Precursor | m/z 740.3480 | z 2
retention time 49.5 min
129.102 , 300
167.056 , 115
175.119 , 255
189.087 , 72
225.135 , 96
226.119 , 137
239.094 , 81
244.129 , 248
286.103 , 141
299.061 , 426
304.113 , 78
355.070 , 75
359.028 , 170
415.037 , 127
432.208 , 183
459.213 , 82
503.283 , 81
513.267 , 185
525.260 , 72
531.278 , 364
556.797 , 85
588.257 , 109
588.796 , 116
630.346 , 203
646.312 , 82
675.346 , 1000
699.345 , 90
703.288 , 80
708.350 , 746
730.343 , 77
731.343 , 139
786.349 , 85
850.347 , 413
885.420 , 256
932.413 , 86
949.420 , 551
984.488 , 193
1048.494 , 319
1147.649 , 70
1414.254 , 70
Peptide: STDKVVFDEHM[Oxidation]R
Match confidence: confident, 99%
PTMs: oxidation on M11 | Elemental formula: C62H98N18O22S | Calculated monoisotopic mass: 1478.6824 Da | Error: -0.6 ppm | Intensity explained: 63% | Cleavages seen: 9 of 11 | Taxon: Drosophila melanogaster | Measured neutral mass: 1478.681 Da | Order taken from the database: S1-T2, H10-M11
Identified fragments: 708.350 is prec-CH4SO 2+, 949.420 is y(7), 850.347 is y(6), 531.278 is b(5), 1048.494 is y(8), 885.420 is y(7)-CH4SO, 175.119 is y(1), 244.129 is internal DK, 630.346 is b(6), 984.488 is y(8)-CH4SO, 513.267 is b(5)-H2O, 432.208 is b(4), 286.103 is b(3)-H2O, 731.343 is prec-H2O 2+, 588.796 is y(9) 2+, 588.257 is y(4), 556.797 is y(9)-CH4SO 2+, 786.349 is y(6)-CH4SO, 646.312 is y(10) 2+, 459.213 is y(3), 503.283 is a(5), 703.288 is y(5), 304.113 is b(3), 189.087 is b(2)

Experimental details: The sample was taken from Drosophila melanogaster. Experimental condition: strain: S2R+; material: cells; genotype: control knockdown (lacZ dsRNA). The proteins underwent trypsin digestion. Mass spectrometer Q Exactive Plus, fragmentation HCD.